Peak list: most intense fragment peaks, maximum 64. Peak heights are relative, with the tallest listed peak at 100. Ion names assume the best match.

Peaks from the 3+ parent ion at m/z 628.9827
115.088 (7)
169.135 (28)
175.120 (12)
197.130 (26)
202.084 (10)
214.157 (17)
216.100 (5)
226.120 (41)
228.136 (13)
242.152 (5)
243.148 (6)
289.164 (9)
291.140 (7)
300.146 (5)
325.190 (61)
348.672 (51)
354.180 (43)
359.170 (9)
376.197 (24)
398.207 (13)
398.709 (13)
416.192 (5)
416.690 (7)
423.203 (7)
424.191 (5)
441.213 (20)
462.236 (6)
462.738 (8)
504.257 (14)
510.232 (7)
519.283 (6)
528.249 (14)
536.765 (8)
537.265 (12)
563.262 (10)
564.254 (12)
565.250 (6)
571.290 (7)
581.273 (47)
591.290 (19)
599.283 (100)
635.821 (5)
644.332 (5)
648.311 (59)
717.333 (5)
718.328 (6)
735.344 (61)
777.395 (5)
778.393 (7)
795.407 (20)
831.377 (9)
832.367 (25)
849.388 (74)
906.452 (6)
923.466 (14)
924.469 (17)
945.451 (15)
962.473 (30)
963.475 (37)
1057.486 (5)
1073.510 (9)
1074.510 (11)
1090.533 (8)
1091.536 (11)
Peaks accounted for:
y1 +R: 175.120
y2 +N: 289.164
y3 +S: 376.197
y4 +Q: 504.257
y5 +S: 591.290
y6 +G: 648.311
y7 +S: 735.344
y8 +N: 849.388
y9 +L: 962.473
y10 +Q: 1090.533
b2 +PQ: 226.120
b3 +Q: 354.180
b4 +S: 441.213
b5 +S: 528.249
b6 +A: 599.283
b8 +PV: 795.407
b9 +Q: 923.466
y3-NH3: 359.170
y7-H2O: 717.333
y8-H2O: 831.377
y8-NH3: 832.367
y8-H2O^2: 416.192
y9-NH3: 945.451
y10-NH3: 1073.510
y10-H2O^2: 536.765
b4-H2O: 423.203
b5-H2O: 510.232
b6-H2O: 581.273
b8-H2O: 777.395
a6: 571.290
int. PV-CO: 169.135
int. PV: 197.130
int. NS: 202.084
int. QL-CO: 214.157
int. QS: 216.100
int. VQ: 228.136
int. QL: 242.152
int. PVQ: 325.190
y10-NH3 M+1: 1074.510
Candidates: {"PQQSSAPVQLNSGSQSNR": "99%"}
Theoretical neutral mass: 1883.9086 Da
Precursor error: +9.4 ppm
Matched intensity: 77%
Bond coverage: 15 of 17
Protein: SH3 domain-containing YSC84-like protein 1 (SH3YL1, Q96HL8)
Location: 246-263
Species: Homo sapiens
Order not fixed by the main ion series: P1-Q2, P7-V8

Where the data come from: Organism: Homo sapiens. The enzyme used for digestion was trypsin. Precursors were fragmented using HCD.